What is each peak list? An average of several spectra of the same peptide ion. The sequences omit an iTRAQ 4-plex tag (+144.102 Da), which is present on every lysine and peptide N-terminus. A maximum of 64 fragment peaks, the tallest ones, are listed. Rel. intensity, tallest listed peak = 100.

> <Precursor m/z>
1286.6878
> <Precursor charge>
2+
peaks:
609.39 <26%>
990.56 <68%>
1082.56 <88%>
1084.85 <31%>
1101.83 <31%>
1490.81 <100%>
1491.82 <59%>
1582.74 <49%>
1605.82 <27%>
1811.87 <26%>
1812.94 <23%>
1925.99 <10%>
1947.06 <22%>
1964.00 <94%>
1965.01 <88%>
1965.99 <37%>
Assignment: IITHPNFN[Deamidated]GNTLDNDIMLIK [probable]
Share of listed intensity explained: 90%
Backbone bonds with an ion: 6 of 19
Peak assignments: 990.56 y7, 1490.81 y12, 1605.82 y13, 1964.00 y16, 1101.83 y18++, 609.39 b4, 1082.56 b8, 1582.74 b13, 1811.87 b15, 1947.06 y16-NH3, 1491.82 y12 M+1, 1812.94 b15 M+1, 1965.01 y16 M+1

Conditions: The sample is from Arabidopsis thaliana. Fragmentation: CID. Fragment m/z values are accurate only to about 0.5.